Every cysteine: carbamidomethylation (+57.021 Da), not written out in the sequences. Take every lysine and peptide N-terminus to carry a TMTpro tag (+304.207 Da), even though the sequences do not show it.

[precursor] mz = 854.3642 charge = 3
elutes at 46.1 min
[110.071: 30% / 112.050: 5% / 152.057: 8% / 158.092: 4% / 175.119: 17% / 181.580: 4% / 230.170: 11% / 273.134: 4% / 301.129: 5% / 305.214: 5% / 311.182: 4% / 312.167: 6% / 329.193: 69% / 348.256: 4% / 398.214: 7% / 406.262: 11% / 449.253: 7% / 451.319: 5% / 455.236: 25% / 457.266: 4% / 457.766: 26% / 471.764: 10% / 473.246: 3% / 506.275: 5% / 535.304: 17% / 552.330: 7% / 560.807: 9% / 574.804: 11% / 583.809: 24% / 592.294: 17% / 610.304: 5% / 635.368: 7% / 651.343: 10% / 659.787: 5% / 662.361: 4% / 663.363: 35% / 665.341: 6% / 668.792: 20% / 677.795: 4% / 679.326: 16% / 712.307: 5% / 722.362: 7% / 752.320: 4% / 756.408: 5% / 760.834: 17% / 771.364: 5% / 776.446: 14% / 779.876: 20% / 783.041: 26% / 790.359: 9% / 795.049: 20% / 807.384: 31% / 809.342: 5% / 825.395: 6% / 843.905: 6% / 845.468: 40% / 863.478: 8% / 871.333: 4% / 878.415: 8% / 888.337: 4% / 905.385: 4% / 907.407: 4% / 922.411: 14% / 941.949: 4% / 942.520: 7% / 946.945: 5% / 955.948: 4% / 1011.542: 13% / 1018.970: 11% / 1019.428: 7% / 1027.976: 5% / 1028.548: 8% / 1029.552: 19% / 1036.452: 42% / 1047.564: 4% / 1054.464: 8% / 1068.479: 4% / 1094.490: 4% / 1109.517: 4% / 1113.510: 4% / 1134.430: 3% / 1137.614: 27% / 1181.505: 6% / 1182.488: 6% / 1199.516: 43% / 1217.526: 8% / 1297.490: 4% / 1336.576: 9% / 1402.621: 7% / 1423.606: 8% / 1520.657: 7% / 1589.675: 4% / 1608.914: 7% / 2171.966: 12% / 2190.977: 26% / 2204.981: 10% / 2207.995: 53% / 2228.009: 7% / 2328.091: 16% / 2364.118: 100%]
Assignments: 110.071 -> Imm-H, 158.092 -> y1-NH3, 175.119 -> y1, 273.134 -> int. HY-CO, 301.129 -> int. HY, 305.214 -> whole tag, 311.182 -> y3-H2O, 312.167 -> y3-NH3, 329.193 -> y3, 398.214 -> y4-H3PO4, 406.262 -> b1, 455.236 -> y5-H3PO4, 535.304 -> b2, 583.809 -> b8-H3PO4(2+), 592.294 -> y6-H3PO4, 635.368 -> a3, 663.363 -> b3, 665.341 -> b9-H3PO4(2+), 668.792 -> y12-H3PO4(2+), 679.326 -> y7-H3PO4, 712.307 -> y13-H3PO4(2+), 722.362 -> b10-H3PO4(2+), 760.834 -> y14-H3PO4(2+), 776.446 -> b4, 779.876 -> b11-H3PO4(2+), 807.384 -> y8-H3PO4, 843.905 -> b12-H3PO4(2+), 845.468 -> b5-H3PO4, 888.337 -> y8-NH3, 922.411 -> y9-H3PO4, 942.520 -> b6-H3PO4, 955.948 -> b14-H3PO4(2+), 1029.552 -> b7-H3PO4, 1036.452 -> y10-H3PO4, 1109.517 -> b7-H2O, 1134.430 -> y10, 1199.516 -> y11-H3PO4, 1297.490 -> y11, 1336.576 -> y12-H3PO4, 1423.606 -> y13-H3PO4, 1520.657 -> y14-H3PO4
Peptide: TEQLS(ph)PSHYNDQSHGS(ph)PGR 0.98
Chemical formula: C94[13C]7H156N30[15N]2O42P2; Precursor error: +0.1 ppm; Backbone bonds with an ion: 8 of 18; Neutral mass: 2560.071 Da; Order not fixed by the main ion series: S5-H8, N10-S16, P17-G18

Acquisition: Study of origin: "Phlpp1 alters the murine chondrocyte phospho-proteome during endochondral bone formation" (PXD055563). Source organism: Mus musculus. Recorded for this sample: material: chondrocytes; extract: phosphopeptide enriched (Fe-NTA); fraction: 04. Protease for the digest: trypsin. Mass spectrometer used: Orbitrap Fusion Lumos.